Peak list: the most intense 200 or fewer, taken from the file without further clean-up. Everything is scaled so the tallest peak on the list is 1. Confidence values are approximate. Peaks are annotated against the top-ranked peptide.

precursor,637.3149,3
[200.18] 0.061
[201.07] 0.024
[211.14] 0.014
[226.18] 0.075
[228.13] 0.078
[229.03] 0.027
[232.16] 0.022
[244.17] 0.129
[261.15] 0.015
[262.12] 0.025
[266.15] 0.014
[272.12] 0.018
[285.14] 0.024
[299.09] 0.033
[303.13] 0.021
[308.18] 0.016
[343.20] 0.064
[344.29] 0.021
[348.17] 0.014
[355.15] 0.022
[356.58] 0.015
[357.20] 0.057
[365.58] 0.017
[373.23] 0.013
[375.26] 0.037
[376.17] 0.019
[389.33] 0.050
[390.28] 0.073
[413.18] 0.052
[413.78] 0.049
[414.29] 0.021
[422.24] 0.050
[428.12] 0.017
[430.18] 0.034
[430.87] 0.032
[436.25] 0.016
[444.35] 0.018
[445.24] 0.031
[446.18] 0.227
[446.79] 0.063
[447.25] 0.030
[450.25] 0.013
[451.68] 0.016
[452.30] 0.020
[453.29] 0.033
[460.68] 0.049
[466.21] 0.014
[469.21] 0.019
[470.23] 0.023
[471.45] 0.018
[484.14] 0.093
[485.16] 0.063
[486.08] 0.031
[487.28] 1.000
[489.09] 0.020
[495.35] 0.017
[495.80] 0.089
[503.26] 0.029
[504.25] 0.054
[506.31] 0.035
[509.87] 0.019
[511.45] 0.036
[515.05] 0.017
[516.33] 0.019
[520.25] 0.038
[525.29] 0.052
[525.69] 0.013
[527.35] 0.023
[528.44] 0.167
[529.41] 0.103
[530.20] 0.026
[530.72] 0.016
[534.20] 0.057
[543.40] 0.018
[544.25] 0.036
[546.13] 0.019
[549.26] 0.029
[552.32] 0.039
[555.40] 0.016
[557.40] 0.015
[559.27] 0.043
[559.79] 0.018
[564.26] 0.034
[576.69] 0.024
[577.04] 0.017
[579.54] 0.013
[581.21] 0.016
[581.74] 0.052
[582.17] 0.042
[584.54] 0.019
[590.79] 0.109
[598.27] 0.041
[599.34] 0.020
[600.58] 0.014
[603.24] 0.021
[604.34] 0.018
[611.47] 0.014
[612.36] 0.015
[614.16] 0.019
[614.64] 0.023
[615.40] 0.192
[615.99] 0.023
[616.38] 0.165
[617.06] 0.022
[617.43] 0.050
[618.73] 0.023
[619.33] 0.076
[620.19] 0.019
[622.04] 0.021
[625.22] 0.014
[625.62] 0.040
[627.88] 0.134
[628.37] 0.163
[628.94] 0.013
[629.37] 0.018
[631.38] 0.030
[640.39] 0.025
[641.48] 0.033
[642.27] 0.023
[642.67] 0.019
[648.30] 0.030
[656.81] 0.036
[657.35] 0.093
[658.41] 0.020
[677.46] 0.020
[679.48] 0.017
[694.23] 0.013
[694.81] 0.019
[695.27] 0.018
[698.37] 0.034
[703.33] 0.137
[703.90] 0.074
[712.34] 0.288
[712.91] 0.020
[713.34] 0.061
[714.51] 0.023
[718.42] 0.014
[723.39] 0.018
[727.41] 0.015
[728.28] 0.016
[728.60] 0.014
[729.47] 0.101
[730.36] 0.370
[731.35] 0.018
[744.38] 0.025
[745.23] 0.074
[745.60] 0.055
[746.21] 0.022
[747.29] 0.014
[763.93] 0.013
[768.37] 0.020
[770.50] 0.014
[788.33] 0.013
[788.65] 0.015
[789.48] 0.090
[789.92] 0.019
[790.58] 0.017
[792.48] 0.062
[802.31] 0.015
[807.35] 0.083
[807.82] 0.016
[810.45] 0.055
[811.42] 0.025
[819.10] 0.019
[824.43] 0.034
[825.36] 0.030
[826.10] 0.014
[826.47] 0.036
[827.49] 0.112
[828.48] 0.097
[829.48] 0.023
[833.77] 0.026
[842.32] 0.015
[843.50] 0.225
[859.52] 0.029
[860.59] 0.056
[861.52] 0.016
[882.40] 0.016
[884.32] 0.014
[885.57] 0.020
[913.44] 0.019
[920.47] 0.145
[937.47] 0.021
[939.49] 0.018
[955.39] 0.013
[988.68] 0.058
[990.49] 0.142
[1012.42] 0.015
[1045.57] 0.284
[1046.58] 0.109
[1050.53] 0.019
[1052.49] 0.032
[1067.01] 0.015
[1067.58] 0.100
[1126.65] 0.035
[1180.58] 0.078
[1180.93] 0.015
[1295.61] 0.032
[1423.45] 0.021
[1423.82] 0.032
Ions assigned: 487.28 y5, 730.36 y7, 712.34 b12^2 or y7-18, 446.18 b4-18, 843.50 y8, 615.40 y6, 920.47 b8, 990.49 y9, 703.33 b12-18^2, 244.17 b2, 590.79 b10^2, 1067.58 b9, 495.80 y9^2, 807.35 b7, 1180.58 b10, 226.18 b2-18, 390.28 y4, 422.24 y8^2, 552.32 y10^2, 1295.61 b11, 648.30 b11^2, 470.23 y5-17, 232.16 y2, 303.13 y3, 731.35 y7 M+1
Peptide call: DKYGTNQLFLDQPSAGR
ID confidence: 99%
Modifications: none
Elemental formula: C83H128N24O28
Error: -5.3 ppm
Matched intensity: 38%
Backbone bonds with an ion: 10 of 16
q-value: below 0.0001
From protein: Uncharacterized protein (AB1Y20_020110, A0AB34JU89)
Species: Prymnesium parvum
Measured neutral mass: 1908.923 Da
Order not fixed by the main ion series: D1-K2, Y3-Q7, G16-R17

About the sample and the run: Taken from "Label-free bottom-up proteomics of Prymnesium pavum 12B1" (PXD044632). Sample species: Prymnesium parvum. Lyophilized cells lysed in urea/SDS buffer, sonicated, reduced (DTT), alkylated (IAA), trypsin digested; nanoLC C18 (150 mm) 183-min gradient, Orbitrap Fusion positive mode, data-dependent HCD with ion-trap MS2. Recorded for this sample: strain: 12B1; material: lyophilized cell pellet; extract: tryptic peptides (urea/SDS lysate). For digestion, trypsin was used. Note that the data were acquired on Orbitrap Fusion with CID fragmentation. MS2 resolution: low (0.5 m/z tolerance).